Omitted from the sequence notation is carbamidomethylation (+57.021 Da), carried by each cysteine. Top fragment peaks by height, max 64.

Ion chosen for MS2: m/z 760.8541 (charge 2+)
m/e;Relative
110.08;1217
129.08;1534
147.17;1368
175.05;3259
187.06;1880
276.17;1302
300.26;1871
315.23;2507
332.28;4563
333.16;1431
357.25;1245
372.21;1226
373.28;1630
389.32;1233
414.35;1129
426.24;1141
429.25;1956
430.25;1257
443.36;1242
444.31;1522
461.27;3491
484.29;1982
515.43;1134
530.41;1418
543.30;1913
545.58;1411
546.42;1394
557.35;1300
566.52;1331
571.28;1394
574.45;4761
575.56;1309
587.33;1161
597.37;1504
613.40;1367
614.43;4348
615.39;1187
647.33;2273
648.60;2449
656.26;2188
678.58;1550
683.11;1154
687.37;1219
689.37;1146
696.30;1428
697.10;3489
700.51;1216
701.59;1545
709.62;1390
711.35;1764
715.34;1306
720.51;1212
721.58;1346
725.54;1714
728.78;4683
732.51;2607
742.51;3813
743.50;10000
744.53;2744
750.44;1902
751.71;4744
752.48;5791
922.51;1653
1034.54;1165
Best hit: LNFSHGDHETHAR
Confidence in the match: 0.99
PTMs: none | Chemical formula: C64H93N23O21 | Calculated monoisotopic mass: 1519.6916 Da | Mass error: +1.3 ppm | Matched intensity: 19% | Backbone bonds with an ion: 8 of 12 | Measured neutral mass: 1519.694 Da | Order not fixed by the main ion series: L1-N2, F3-S4, T10-A12
Assignments: 751.71 is precursor-H2O++, 175.05 is y1+, 647.33 is y11++, 656.26 is b6+, 484.29 is y4+, 750.44 is y6+, 922.51 is y8+, 444.31 is b4-H2O+, 530.41 is y9++, 571.28 is a5+, 613.40 is y5+, 357.25 is b3-H2O+, 110.08 is immonium H

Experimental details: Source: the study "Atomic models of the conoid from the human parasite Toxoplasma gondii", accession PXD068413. The sample material stems from Toxoplasma gondii. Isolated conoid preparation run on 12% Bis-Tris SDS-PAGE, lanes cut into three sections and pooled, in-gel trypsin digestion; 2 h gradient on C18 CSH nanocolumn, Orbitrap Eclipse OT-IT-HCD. Proteolysis was carried out with trypsin. Instrument for these spectra: Orbitrap Eclipse. Fragment tolerance: 0.5 m/z.